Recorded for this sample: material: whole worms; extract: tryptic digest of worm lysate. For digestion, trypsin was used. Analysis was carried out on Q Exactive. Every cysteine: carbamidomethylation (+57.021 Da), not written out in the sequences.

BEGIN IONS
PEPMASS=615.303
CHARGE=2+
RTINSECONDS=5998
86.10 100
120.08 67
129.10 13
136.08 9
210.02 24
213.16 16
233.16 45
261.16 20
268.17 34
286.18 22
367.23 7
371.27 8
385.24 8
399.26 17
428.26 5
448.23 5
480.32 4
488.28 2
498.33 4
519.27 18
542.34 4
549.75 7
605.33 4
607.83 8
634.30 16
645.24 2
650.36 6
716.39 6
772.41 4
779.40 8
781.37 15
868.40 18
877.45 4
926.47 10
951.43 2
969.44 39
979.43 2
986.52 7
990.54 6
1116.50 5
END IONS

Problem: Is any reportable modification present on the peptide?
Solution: No.

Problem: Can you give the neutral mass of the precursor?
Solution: It comes to 1228.591 Da, via (m/z − 1.00728) × 2.

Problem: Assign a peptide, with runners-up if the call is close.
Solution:
#1 IFTSFDAICR	99%

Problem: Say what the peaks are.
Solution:
- 86.10: immonium L/I
- 120.08: immonium F
- 233.16: a2
- 261.16: b2
- 448.23: y3
- 519.27: y4
- 549.75: y9-H2O++
- 634.30: y5
- 781.37: y6
- 868.40: y7
- 877.45: b8-H2O
- 951.43: y8-H2O
- 969.44: y8
- 1116.50: y9

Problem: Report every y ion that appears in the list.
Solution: y3, y4, y5, y6, y7, y8 and y9.

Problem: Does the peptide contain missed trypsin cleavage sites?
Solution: No missed cleavages.

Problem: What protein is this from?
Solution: Lipoprotein (C01G6.3, Q17572), residues 75 to 84.

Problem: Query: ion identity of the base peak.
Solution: That's immonium L/I at m/z 86.10, in other words the immonium ion of leucine or isoleucine.